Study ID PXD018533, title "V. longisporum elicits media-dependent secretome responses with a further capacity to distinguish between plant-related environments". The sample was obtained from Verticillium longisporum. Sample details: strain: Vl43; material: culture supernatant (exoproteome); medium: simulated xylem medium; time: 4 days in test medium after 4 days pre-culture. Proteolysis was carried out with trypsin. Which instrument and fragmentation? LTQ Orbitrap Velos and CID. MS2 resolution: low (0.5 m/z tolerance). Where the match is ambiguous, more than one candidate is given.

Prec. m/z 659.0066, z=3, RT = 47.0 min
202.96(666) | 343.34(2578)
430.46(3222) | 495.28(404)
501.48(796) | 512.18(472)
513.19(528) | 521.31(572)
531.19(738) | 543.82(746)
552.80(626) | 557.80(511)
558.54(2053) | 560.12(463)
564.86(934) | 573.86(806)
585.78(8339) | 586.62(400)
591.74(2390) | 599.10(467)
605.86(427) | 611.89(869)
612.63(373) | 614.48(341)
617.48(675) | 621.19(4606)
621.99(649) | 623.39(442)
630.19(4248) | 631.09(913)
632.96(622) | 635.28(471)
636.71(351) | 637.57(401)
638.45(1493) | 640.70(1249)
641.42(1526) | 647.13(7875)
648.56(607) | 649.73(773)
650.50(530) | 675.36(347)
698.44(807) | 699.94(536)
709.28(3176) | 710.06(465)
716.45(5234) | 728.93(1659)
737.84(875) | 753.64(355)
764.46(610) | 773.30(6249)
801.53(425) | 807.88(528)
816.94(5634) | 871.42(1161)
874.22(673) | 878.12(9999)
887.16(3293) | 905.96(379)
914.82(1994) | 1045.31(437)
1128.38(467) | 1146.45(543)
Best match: TTPE[Methyl]TDLIC[Carbamidomethyl]TLGTGASPVK [20%]; else TTPETD[Methyl]LIC[Carbamidomethyl]TLGTGASPVK [20%]; else other [60%]
The fragments leave the site open.
Observed mass: 1973.998 Da
Peak annotations, assuming the first: 343.34 [y3], 430.46 [y4], 501.48 [y5], 558.54 [y6], 564.86 [b10-H2O++], 573.86 [b10++], 630.19 [b11++], 641.42 [b6-H2O or y7-H2O], 698.44 [y8-H2O], 709.28 [b13++], 716.45 [y8], 728.93 [b14-H2O++], 737.84 [b14++], 773.30 [b15++], 816.94 [b16++], 887.16 [y17++]